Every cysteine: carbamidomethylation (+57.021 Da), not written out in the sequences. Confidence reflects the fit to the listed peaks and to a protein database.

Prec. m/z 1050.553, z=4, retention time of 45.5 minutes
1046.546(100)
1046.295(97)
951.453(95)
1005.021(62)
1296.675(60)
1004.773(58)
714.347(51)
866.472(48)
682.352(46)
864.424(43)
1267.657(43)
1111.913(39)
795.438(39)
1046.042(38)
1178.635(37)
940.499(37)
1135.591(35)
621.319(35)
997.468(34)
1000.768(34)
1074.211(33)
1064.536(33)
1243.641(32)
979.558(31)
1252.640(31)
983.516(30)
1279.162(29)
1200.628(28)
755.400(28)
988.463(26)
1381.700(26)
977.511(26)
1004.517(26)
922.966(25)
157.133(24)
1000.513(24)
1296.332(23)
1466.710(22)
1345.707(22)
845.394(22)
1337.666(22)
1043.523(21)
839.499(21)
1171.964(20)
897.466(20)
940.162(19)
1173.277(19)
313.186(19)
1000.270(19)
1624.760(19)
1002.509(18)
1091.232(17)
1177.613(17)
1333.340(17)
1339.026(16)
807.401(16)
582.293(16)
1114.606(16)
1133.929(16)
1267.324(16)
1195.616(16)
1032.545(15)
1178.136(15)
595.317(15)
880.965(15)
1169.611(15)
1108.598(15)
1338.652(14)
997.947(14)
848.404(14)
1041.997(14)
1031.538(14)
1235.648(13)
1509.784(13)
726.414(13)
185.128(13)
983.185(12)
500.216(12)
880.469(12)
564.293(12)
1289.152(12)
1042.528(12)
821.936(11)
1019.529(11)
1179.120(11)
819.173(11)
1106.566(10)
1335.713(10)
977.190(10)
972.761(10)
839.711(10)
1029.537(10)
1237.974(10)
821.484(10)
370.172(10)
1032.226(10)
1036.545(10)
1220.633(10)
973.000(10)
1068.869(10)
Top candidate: AIQSAESIKSQKEEISDQKPIEHIKEGSEIAISSLGYR (prob. 99%)
Mods: none | Formula: C181H300N50O64 | Calculated monoisotopic mass: 4198.1757 Da | Bonds covered: 24 of 37 | Protein match: SWI/SNF complex subunit SWI3 (SWI3, P32591) | Species: Saccharomyces cerevisiae | Neutral mass: 4198.183 Da | Stretches of unproven order: A1-I2, S7-I8, S10-Q11, K12-E14, Q18-E22, S34-R38
What each peak is: {"157.13": "a2", "185.13": "b2", "313.19": "b3", "582.29": "b6-H2O", "595.32": "y5", "682.35": "y6", "755.40": "y14^2", "795.44": "y7", "821.94": "b15^2", "866.47": "y8", "880.47": "y16^2", "880.97": "y16^2 iso1", "897.47": "b24^3", "922.97": "b17^2", "940.16": "b25^3", "940.50": "b25^3 iso1", "979.56": "y9", "983.19": "b26^3", "983.52": "b26^3 iso1", "1004.52": "y36^4", "1004.77": "y36^4 iso1", "1005.02": "y36^4 iso2", "1019.53": "y27^3", "1042.53": "b19-NH3^2", "1046.04": "precursor-H2O^4", "1046.30": "precursor-NH3^4", "1046.55": "precursor-NH3^4 iso1", "1074.21": "b29^3", "1091.23": "y29^3", "1108.60": "y10", "1111.91": "b30^3", "1133.93": "y30^3", "1135.59": "b31^3", "1169.61": "y21-NH3^2", "1173.28": "b32^3", "1177.61": "y11-H2O", "1178.14": "y21^2", "1178.64": "y21^2 iso1", "1195.62": "y11", "1200.63": "y32^3", "1220.63": "b22^2", "1235.65": "y22^2", "1243.64": "y33^3", "1252.64": "y12", "1267.32": "y34^3", "1267.66": "y34^3 iso1", "1279.16": "y23^2", "1289.15": "b23^2", "1296.33": "y35^3", "1296.68": "y35^3 iso1", "1335.71": "y24^2", "1339.03": "y36^3", "1345.71": "b24^2", "1381.70": "y13", "1509.78": "y14"}

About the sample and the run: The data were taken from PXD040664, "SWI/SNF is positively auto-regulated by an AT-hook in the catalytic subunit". Origin (species): Saccharomyces cerevisiae. The study examines how the AT-hook in the catalytic subunit Snf2 regulates yeast SWI/SNF chromatin remodeling activity. Here, purified yeast SWI/SNF bound to nucleosomes was chemically crosslinked and analysed by crosslinking mass spectrometry to map contacts of the AT-hook with the SnAC and ATPase domains and with histones. Recorded for this sample: material: purified SWI/SNF complex bound to nucleosomes; treatment: BS3 crosslinking; dose: 115 uM BS3; time: 2 h crosslinking. The digestion used trypsin. Instrument and fragmentation method: LTQ Orbitrap Elite, HCD.